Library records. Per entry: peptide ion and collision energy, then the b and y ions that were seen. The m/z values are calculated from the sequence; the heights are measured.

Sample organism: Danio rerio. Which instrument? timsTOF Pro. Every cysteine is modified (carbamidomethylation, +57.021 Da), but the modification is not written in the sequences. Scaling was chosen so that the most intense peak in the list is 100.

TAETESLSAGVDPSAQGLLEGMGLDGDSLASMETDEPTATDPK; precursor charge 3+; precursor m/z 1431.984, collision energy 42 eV
244.1656; 17 [y2+]
359.1925; 48 [y3+]
403.1823; 81 [b4+]
460.2402; 27 [y4+]
531.2773; 32 [y5+]
532.2249; 68 [b5+]
619.2570; 29 [b6+]
632.3250; 100 [y6+]
729.3777; 27 [y7+]
732.3410; 49 [b7+]
803.3693; 32 [y15++]
819.3730; 12 [b8+]
890.4102; 61 [b9+]
932.9095; 55 [y18++]
973.4473; 33 [y9+]
1046.5000; 97 [b11+]
1074.4950; 65 [y10+]
1075.4757; 100 [y21++]
1161.5270; 31 [b12+]
1169.5067; 43 [y23++]
1203.5376; 12 [y11+]
1234.0280; 33 [y24++]
1290.5701; 75 [y25++]
1375.6228; 48 [y27++]
1421.6101; 29 [y13+]
1544.7075; 71 [b16+]
1567.2130; 17 [y31++]
1624.7264; 32 [y32++]

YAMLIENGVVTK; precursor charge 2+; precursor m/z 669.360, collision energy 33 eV
235.1077; 74 [b2+]
248.1605; 59 [y2+]
347.2289; 50 [y3+]
366.1482; 100 [b3+]
446.2973; 47 [y4+]
479.2323; 67 [b4+]
503.3188; 36 [y5+]
592.3163; 13 [b5+]
617.3617; 71 [y6+]
721.3589; 12 [b6+]
746.4043; 88 [y7+]
859.4883; 71 [y8+]
892.4233; 13 [b8+]
972.5724; 73 [y9+]
991.4918; 12 [b9+]
1103.6129; 29 [y10+]
1174.6500; 35 [y11+]

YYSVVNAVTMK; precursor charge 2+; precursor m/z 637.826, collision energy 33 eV
278.1533; 84 [y2+]
327.1339; 52 [b2+]
379.2010; 43 [y3+]
414.1660; 62 [b3+]
478.2694; 100 [y4+]
513.2344; 36 [b4+]
549.3065; 31 [y5+]
612.3028; 39 [b5+]
663.3494; 48 [y6+]
762.4178; 56 [y7+]
861.4863; 89 [y8+]
948.5182; 89 [y9+]
997.4989; 16 [b9+]

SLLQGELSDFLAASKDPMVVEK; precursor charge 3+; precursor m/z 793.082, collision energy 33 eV
201.1234; 57 [b2+]
276.1554; 29 [y2+]
314.2074; 75 [b3+]
375.2238; 94 [y3+]
442.2660; 71 [b4+]
473.2573; 53 [y8++]
499.2875; 30 [b5+]
516.7733; 70 [y9++]
552.2919; 10 [y10++]
587.8105; 66 [y11++]
605.3327; 10 [y5+]
628.3301; 22 [b6+]
702.3855; 100 [y6+]
717.8867; 31 [y13++]
741.4141; 13 [b7+]
775.4001; 57 [y14++]
817.4124; 29 [y7+]
818.9162; 64 [y15++]
838.4305; 34 [b16++]
875.4582; 24 [y16++]
939.9795; 31 [y17++]
943.4731; 21 [b9+]
968.4902; 43 [y18++]
1032.5195; 49 [y19++]
1032.5394; 69 [y9+]
1089.0615; 74 [y20++]
1174.6136; 10 [y11+]

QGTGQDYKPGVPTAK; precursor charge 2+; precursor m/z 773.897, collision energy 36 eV
319.1976; 100 [y3+]
416.2504; 93 [y4+]
587.2420; 47 [b6+]
669.3930; 42 [y7+]
878.4003; 51 [b8+]
1131.5430; 33 [b11+]

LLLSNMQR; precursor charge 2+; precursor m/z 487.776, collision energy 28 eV
227.1754; 8 [b2+]
303.1775; 2 [y2+]
340.2595; 6 [b3+]
434.2180; 14 [y3+]
548.2609; 26 [y4+]
635.2930; 63 [y5+]
748.3770; 100 [y6+]
861.4611; 2 [y7+]